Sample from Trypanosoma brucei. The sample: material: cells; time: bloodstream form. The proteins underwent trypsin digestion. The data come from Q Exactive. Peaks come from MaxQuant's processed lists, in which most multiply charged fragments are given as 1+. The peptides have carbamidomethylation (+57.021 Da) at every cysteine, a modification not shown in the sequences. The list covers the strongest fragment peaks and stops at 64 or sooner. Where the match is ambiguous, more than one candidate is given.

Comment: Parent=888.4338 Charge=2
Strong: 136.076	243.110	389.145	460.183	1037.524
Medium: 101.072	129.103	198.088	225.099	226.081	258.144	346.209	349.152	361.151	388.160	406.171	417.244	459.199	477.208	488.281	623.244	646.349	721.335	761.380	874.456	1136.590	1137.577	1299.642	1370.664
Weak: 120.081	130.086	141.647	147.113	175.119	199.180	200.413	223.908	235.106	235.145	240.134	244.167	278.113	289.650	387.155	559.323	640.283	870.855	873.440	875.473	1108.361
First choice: QNYAYVYLDSAAAAQK
Confidence: 99%
Next best: -
Molecular formula: C80H118N20O26 | Monoisotopic mass: 1774.8526 Da | Precursor mass error: +0.2 ppm | Bonds covered: 13 of 15 | Order not fixed by the main ion series: Q1-N2, A14-Q15
Fragment assignments:
101.072,a1
129.103,y1-H2O
130.086,y1-NH3
136.076,imm Y
147.113,y1
225.099,b2-H2O
226.081,b2-NH3
235.106,int(YA)
243.110,b2
258.144,y2-NH3
278.113,int(NY)
346.209,y3
349.152,int(NYA)
388.160,b3-H2O
389.145,b3-NH3
406.171,b3
417.244,y4
459.199,b4-H2O
460.183,b4-NH3
477.208,b4
488.281,y5
559.323,y6
623.244,b5-NH3
646.349,y7
721.335,b6-H2O
761.380,y8
874.456,y9
1037.524,y10
1136.590,y11
1299.642,y12